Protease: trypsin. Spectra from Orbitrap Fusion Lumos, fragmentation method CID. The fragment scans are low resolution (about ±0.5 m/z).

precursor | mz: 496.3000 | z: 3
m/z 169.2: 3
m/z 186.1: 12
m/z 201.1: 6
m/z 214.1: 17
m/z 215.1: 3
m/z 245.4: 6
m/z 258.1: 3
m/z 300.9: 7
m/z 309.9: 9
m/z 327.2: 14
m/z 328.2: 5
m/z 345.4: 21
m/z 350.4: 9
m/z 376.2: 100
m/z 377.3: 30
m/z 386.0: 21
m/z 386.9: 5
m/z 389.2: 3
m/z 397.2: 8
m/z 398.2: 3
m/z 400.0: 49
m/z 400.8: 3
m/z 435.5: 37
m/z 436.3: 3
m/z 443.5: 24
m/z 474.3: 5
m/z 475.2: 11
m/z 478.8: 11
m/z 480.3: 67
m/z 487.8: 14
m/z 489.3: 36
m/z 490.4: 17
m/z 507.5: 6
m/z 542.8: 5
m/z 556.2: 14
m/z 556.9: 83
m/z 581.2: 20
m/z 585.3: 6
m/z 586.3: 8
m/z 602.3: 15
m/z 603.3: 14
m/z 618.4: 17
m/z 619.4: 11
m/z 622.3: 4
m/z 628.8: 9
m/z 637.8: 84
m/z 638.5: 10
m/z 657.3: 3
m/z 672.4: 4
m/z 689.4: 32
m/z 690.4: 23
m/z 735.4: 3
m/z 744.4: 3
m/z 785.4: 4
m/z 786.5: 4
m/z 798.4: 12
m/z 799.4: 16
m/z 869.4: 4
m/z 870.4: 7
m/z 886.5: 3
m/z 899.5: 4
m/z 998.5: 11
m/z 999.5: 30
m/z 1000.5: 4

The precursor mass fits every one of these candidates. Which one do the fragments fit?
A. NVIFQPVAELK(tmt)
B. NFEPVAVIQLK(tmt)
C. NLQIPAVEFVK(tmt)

A, peptide NVIFQPVAELK(tmt). b and y ions with a match: 18 for A, 7 for B and 4 for C.

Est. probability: 99%
Annotated peaks: 186.1 [a2], 214.1 [b2], 309.9 [y3^2+], 327.2 [b3], 345.4 [y4^2+], 350.4 [b6^2+], 376.2 [y1], 377.3 [y1 M+1], 386.0 [y5-H2O^2+], 400.0 [b7^2+], 435.5 [b8^2+], 443.5 [y6^2+], 474.3 [b4], 489.3 [y2], 507.5 [y7^2+], 556.2 [b10^2+], 581.2 [y8^2+], 585.3 [b5-NH3], 602.3 [b5], 618.4 [y3], 637.8 [y9^2+], 672.4 [y4-NH3], 689.4 [y4], 798.4 [b7], 869.4 [b8], 998.5 [b9]